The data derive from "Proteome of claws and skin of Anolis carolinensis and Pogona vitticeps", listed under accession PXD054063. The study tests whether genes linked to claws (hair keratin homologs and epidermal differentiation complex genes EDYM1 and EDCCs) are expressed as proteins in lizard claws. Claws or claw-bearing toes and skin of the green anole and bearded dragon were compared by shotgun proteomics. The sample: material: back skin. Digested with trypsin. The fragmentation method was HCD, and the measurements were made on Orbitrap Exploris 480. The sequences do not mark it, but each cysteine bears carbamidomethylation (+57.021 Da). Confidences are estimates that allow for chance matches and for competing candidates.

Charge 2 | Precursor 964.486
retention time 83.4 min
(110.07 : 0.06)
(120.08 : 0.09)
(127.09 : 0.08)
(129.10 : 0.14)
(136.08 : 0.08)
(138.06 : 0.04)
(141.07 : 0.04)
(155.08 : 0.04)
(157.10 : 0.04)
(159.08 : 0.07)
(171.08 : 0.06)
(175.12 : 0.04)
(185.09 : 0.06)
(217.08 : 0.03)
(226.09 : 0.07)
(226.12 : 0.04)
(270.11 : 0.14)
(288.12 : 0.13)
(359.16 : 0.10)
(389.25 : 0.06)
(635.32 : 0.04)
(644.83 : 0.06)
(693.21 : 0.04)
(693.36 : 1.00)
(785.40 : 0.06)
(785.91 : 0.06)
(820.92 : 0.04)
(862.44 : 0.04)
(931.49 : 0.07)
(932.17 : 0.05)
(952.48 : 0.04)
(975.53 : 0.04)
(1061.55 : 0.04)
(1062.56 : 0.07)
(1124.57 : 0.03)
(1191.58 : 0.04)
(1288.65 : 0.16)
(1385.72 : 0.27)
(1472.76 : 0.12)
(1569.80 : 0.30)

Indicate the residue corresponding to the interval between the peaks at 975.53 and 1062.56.
The distance between the peaks is 87.03, which fits the residue mass of serine (S), 87.03.

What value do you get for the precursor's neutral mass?
The neutral mass is 1926.957 Da, from (m/z − 1.00728) × 2.

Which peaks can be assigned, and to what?
693.36 (y12++), 1569.80 (y14), 1385.72 (y12), 1288.65 (y11), 270.11 (b3-H2O), 288.12 (b3), 1472.76 (y13), 359.16 (b4), 1062.56 (y9), 159.08 (b2), 785.40 (y14++), 185.09 (int. PS), 389.25 (y3), 644.83 (y11++), 635.32 (y5), 862.44 (y7), 975.53 (y8), 141.07 (b2-H2O), 157.10 (int. PS-CO), 175.12 (y1), 820.92 (y15++), 217.08 (int. SE)

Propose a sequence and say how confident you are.
ASEAPSPPESLNIMDITR (99%)